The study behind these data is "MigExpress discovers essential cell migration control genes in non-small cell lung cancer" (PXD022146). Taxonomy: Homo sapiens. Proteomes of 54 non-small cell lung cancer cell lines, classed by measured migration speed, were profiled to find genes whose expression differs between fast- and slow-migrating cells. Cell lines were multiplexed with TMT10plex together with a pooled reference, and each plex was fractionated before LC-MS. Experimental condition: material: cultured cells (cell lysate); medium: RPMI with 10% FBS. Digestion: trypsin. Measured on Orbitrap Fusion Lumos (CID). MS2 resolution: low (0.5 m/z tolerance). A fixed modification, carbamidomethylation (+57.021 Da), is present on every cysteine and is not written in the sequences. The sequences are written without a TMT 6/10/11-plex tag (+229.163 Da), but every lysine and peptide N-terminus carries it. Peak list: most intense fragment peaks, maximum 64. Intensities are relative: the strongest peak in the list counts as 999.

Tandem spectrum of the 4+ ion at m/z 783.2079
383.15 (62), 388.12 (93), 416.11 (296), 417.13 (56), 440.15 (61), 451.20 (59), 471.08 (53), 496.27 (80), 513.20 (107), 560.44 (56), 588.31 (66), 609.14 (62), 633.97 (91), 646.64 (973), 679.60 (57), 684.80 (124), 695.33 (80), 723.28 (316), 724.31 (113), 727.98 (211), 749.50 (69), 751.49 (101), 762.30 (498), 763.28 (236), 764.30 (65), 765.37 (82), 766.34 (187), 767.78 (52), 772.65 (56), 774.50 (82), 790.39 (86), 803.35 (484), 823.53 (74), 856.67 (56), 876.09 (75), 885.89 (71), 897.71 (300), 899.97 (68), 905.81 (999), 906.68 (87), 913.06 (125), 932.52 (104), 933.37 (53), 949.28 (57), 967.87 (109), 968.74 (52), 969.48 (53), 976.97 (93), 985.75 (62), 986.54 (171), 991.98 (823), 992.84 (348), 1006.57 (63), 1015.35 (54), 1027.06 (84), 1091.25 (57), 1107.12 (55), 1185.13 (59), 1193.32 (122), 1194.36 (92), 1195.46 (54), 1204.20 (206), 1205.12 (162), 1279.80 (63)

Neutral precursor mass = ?
Taking the proton mass 1.00728 off the m/z and then multiplying by 4 gives 3128.802 Da.

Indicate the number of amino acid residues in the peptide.
The peptide has 22 residues.

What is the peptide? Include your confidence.
  GEPPLPEEDLSKLFKPPQPPAR, probability 99%

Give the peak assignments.
388.12 a2 | 416.11 b2 | 417.13 b2 13C | 440.15 y4 | 513.20 b3 | 560.44 y8(2+) | 633.97 y9(2+) | 646.64 y13(3+) | 684.80 y14(3+) | 695.33 a5 | 723.28 b5 | 724.31 b5 13C | 727.98 y15(3+) | 762.30 y7 | 763.28 y7 13C | 790.39 b15(3+) | 803.35 y17(3+) | 876.09 b12(2+) | 897.71 b18(3+) | 905.81 y20(3+) | 913.06 y12(2+) | 932.52 b13(2+) | 949.28 b7 | 1027.06 y14(2+) | 1091.25 y15(2+) | 1204.20 y17(2+)

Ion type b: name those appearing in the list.
b2, b3, b5, b7, b12, b13, b15 and b18.

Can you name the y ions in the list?
y4, y7, y8, y9, y12, y13, y14, y15, y17 and y20.

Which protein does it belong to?
Eukaryotic translation initiation factor 3 subunit H (EIF3H, O15372), residues 292 to 313.